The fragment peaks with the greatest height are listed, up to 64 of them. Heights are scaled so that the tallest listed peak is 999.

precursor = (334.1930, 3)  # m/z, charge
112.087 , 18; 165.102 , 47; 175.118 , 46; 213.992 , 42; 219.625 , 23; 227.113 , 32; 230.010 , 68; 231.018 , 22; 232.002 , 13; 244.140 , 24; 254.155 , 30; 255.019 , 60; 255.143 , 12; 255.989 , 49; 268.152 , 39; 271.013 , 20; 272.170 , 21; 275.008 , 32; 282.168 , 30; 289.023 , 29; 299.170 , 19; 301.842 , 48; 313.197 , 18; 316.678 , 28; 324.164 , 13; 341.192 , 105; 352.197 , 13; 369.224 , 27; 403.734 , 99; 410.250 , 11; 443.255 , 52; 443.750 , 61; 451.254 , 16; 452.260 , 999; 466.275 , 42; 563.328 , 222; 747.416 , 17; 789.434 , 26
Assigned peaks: immonium R-NH3 at 112.087, y1 at 175.118, b4(2+) at 219.625, int SR at 244.140, y2-NH3 at 255.143, b5(2+) at 268.152, y2 at 272.170, y5(2+) at 282.168, y8(3+) at 301.842, b6(2+) at 316.678, int PSR at 341.192, y3-NH3 at 352.197, y3 at 369.224, y7(2+) at 403.734, y8-H2O(2+) at 443.255, y8-NH3(2+) at 443.750, y8(2+) at 452.260, y4 at 466.275, y5 at 563.328, y7-NH3 at 789.434
Interpretation: PPSRPPPPR, firm, 99%
Mods: none
Formula: C45H73N15O11
Calculated monoisotopic mass: 999.5614 Da
Explained intensity: 78%
Observed mass: 999.557 Da
Order not shown by the fragments: S3-R4

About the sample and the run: In terms of species, the sample is from Homo sapiens. Dissociation method: HCD.